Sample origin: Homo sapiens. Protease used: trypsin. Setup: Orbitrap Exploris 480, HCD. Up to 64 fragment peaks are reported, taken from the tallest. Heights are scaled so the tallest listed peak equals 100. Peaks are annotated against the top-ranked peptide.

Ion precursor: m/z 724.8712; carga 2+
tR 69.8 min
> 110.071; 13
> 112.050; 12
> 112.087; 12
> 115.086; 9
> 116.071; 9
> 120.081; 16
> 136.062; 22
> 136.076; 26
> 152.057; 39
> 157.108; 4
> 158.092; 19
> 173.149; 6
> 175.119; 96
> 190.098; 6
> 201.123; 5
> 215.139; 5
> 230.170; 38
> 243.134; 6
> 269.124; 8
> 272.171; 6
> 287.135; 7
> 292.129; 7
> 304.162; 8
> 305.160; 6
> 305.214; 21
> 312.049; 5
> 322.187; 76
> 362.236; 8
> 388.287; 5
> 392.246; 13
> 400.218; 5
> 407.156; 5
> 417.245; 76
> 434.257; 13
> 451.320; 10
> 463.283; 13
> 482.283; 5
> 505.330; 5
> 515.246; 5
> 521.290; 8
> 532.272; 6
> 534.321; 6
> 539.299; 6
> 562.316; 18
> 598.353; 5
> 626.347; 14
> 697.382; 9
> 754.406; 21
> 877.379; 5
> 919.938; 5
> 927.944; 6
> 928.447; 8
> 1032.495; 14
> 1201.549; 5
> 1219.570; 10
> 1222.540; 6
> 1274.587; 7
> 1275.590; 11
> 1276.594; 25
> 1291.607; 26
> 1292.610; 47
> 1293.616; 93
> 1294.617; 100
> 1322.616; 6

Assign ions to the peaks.
ion	m/z
imm. R-NH3	112.087
imm. Y	136.076
y1-H2O+	157.108
y1-NH3+	158.092
y1+	175.119
y2-NH3+	287.135
y2+	304.162
whole tag	305.214
b1+	362.236
y3-NH3+	400.218
internal QYD	407.156
y3+	417.245
b2+	463.283
y4-NH3+	515.246
y4+	532.272
a3+	598.353
b3+	626.347
b4+	754.406
b6+	1032.495

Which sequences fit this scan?
[+304.2071]-GTYQYDLER [high]